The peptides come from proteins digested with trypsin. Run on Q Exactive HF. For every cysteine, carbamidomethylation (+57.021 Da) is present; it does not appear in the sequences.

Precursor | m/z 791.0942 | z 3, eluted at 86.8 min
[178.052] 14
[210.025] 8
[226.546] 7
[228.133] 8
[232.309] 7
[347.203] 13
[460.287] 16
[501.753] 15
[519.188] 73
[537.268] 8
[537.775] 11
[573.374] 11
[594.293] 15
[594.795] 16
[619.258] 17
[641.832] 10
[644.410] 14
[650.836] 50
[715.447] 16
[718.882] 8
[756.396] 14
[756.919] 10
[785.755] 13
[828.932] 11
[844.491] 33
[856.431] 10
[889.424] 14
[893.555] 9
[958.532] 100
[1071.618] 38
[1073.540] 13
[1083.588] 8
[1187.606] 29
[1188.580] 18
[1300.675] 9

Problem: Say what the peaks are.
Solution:
mz,ion
347.20,y3 +TAR
460.29,y4 +L
573.37,y5 +I
644.41,y6 +A
715.45,y7 +A
844.49,y8 +E
958.53,y9 +N
1071.62,y10 +L
889.42,b9
501.75,b10++ +L
1073.54,b11 +A
537.27,b11++
594.29,b12++ +N
1300.68,b13 +L
650.84,b13++
828.93,b16++ +LNE
641.83,b13-H2O++
228.13,int(NL)
594.80,b12++ M+1

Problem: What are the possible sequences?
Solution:
1. RTPGFSGADLANLLNEAAILTAR | 0.99

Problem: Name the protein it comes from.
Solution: ATP-dependent zinc metalloprotease FtsH 2 (ftsH2, Q55700), residues 372 to 394.

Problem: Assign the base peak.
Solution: m/z 958.532: y9, the last 9 residues (NEAAILTAR), charge 1+.